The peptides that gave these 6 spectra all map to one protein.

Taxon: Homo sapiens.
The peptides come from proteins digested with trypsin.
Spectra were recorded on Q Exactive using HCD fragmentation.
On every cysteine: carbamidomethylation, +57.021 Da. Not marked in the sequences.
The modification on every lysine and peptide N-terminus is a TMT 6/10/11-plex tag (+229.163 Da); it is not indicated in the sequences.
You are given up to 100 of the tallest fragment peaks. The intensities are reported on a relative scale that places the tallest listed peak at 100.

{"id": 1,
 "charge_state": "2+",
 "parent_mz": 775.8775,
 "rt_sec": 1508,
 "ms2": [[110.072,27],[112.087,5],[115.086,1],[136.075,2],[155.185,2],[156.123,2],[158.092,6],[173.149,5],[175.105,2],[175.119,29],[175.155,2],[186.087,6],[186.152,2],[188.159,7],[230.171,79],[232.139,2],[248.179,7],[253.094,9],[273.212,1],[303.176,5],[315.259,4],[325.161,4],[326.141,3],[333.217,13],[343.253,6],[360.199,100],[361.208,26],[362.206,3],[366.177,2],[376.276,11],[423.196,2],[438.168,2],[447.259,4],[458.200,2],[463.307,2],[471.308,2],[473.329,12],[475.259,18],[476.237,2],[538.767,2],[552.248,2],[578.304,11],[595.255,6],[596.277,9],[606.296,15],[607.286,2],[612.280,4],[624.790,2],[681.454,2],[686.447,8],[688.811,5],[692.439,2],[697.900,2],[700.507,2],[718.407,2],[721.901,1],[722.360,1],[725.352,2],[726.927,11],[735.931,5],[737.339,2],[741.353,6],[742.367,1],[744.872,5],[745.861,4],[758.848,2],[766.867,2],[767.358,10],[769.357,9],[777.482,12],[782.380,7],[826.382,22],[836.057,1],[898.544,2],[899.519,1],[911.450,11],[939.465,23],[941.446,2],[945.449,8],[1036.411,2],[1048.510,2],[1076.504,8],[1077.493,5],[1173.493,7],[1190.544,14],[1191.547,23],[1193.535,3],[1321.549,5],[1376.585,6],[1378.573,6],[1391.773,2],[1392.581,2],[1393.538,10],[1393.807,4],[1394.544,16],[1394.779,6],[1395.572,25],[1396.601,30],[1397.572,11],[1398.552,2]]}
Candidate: MNMYGLHDGQR [confident]
What each peak is:
y1: 175.12
y2: 303.18
y3: 360.20
y5: 612.28
y7: 782.38
y8: 945.45
y10: 1190.54
b1: 361.21
b2: 475.26
b3: 606.30
b4: 769.36
b5: 826.38
b6: 939.47
b7: 1076.50
b7^2: 538.77
b8: 1191.55
b8^2: 596.28
b9^2: 624.79
b10^2: 688.81
y1-17: 158.09
y4-17: 458.20
y5-17: 595.26
y10-17: 1173.49
a1: 333.22
a2: 447.26
a3: 578.30
p-18^2: 766.87
p-17^2: 767.36
int. GQ: 186.09
int. HD: 253.09
int. LHD: 366.18
int. GLHD: 423.20
imm(H): 110.07
imm(R-17): 112.09
imm(Y): 136.08
intact tag: 230.17

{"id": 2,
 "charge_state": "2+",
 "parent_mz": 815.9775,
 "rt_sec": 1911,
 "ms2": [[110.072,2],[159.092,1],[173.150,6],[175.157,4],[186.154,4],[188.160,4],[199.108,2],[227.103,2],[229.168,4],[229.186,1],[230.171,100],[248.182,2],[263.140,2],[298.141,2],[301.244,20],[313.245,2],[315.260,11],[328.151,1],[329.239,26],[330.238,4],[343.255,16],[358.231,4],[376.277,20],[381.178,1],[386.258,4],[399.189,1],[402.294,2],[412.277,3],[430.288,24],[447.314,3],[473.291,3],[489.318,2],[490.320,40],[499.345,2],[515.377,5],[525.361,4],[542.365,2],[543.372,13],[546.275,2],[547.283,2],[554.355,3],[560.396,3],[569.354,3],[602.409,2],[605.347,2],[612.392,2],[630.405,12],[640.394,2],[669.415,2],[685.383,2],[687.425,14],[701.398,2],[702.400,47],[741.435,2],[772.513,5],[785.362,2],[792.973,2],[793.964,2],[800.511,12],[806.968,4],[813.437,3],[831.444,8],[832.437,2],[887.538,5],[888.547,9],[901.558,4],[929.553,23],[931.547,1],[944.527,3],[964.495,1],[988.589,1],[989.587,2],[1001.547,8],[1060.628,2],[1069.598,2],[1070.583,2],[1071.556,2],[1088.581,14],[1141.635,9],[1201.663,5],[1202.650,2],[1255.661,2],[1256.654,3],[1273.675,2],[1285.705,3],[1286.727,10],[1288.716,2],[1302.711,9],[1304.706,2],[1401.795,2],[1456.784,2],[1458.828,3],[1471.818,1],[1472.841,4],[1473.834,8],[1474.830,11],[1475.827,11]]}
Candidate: VTISGLEPDNK [confident]
What each peak is:
y1: 376.28
y2: 490.32
y3: 605.35
y4: 702.40
y5: 831.44
y6: 944.53
y7: 1001.55
y8: 1088.58
y9: 1201.66
y10: 1302.71
b1: 329.24
b2: 430.29
b3: 543.37
b4: 630.41
b5: 687.43
b6: 800.51
b7: 929.55
b9: 1141.64
y2-17: 473.29
y5-18: 813.44
y8-17: 1071.56
b2-18: 412.28
b3-18: 525.36
b4-18: 612.39
b5-18: 669.42
a1: 301.24
a2: 402.29
a3: 515.38
a4: 602.41
a6: 772.51
a7: 901.56
p-18^2: 806.97
int. EP-28: 199.11
int. EP: 227.10
intact tag: 230.17

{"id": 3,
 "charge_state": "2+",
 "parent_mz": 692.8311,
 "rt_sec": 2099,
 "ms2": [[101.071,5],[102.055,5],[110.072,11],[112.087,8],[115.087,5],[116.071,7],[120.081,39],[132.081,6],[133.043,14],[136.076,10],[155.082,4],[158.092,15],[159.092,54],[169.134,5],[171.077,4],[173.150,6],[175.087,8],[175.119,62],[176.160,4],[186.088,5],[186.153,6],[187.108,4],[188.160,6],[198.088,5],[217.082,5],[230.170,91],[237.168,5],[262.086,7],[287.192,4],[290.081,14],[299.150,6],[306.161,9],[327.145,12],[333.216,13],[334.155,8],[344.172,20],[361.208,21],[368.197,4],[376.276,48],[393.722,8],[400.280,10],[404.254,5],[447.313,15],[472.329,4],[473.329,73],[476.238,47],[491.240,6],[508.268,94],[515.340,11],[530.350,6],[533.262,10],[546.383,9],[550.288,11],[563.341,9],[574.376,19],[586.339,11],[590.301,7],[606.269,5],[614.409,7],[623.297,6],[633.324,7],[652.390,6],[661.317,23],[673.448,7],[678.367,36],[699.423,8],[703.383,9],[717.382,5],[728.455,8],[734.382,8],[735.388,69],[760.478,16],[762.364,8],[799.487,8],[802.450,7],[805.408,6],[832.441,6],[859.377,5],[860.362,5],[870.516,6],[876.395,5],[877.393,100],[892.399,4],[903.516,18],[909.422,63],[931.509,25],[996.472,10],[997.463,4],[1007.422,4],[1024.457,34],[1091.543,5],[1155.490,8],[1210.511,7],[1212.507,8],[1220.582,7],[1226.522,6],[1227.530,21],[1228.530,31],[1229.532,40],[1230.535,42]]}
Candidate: MDGQTDFWR [confident]
What each peak is:
y1: 175.12
y3: 508.27
y4: 623.30
y7: 909.42
b1: 361.21
b2: 476.24
b3: 533.26
b4: 661.32
b5: 762.36
b6: 877.39
b7: 1024.46
y1-17: 158.09
y2-17: 344.17
y3-17: 491.24
y4-17: 606.27
y7-17: 892.40
b6-18: 859.38
b6-17: 860.36
a1: 333.22
a4: 633.32
a7: 996.47
imm(Q): 101.07
imm(R-17): 112.09
imm(F): 120.08
imm(W): 159.09
intact tag: 230.17

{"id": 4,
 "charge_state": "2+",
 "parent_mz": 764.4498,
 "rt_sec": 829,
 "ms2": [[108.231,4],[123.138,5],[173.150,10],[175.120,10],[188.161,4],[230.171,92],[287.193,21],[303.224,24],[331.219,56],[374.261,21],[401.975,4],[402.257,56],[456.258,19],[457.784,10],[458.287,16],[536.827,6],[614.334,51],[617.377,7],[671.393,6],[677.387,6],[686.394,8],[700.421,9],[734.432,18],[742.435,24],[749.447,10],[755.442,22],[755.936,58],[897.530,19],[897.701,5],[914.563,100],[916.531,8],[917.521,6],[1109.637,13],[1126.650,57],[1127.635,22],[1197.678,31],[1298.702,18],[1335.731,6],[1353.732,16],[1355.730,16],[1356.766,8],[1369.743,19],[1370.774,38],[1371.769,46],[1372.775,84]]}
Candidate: TAPDTKPSPR [probable]
What each peak is:
y1: 175.12
y4: 456.26
y6: 914.56
y6^2: 457.78
y8: 1126.65
y9: 1197.68
b1: 331.22
b2: 402.26
b4: 614.33
b6^2: 536.83
b9^2: 677.39
y6-17: 897.53
y8-17: 1109.64
a1: 303.22
a2: 374.26
p-18^2: 755.44
p-17^2: 755.94
int. PDTK: 671.39
intact tag: 230.17

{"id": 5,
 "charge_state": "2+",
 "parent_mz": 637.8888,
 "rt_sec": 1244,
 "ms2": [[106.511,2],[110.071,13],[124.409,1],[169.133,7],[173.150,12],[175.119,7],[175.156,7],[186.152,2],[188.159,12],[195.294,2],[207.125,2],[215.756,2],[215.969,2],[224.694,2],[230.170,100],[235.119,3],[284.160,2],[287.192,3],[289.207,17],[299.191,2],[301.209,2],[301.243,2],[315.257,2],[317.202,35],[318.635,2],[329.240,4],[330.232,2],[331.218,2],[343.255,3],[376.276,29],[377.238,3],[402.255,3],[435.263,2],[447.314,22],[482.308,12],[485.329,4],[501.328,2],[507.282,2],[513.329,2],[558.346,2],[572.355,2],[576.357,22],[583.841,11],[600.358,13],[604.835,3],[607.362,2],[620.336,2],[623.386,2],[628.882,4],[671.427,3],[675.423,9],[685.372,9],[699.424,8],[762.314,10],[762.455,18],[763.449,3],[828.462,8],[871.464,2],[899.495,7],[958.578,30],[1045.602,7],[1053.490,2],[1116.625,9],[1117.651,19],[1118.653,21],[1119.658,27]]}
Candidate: SPVSVEAK [confident]
What each peak is:
y1: 376.28
y2: 447.31
y3: 576.36
y4: 675.42
y5: 762.46
y7: 958.58
b1: 317.20
b3: 513.33
b4: 600.36
b5: 699.42
b6: 828.46
b7: 899.50
y3-18: 558.35
a1: 289.21
a3: 485.33
a5: 671.43
p-18^2: 628.88
int. PVS: 284.16
intact tag: 230.17

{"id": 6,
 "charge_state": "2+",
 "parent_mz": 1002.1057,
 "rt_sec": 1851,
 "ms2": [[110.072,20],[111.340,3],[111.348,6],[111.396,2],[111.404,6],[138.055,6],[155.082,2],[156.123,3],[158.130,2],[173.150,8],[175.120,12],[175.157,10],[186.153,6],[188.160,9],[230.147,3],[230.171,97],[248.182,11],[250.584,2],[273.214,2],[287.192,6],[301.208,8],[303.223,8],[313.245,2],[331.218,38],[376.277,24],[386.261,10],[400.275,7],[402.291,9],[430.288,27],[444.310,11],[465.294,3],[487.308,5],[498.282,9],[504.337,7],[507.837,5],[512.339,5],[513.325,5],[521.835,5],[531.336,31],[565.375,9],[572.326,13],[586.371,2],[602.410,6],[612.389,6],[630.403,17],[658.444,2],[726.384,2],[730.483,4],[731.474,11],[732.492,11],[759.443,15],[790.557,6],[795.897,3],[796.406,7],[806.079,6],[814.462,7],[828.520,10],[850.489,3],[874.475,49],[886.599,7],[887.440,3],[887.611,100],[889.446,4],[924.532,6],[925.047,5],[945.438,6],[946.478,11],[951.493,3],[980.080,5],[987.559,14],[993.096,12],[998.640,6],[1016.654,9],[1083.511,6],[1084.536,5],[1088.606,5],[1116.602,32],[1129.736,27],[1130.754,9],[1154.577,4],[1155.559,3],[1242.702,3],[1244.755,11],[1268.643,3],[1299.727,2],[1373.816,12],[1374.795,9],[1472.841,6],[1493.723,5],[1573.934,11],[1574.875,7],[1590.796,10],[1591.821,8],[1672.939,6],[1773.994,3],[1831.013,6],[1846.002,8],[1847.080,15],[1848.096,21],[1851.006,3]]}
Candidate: TVTVEDLEPGKK [confident]
What each peak is:
y1: 376.28
y3: 790.56
y4: 887.61
y5: 1016.65
y6: 1129.74
y6^2: 565.38
y7: 1244.76
y8: 1373.82
y10: 1573.93
b1: 331.22
b2: 430.29
b3: 531.34
b4: 630.40
b5: 759.44
b6: 874.48
b7: 987.56
b8: 1116.60
y5-18: 998.64
b3-18: 513.33
b4-18: 612.39
a1: 303.22
a2: 402.29
a4: 602.41
a8: 1088.61
p-18^2: 993.10
int. PG: 155.08
int. PGK: 512.34
intact tag: 230.17

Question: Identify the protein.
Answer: Tenascin-X (TNXB, P22105).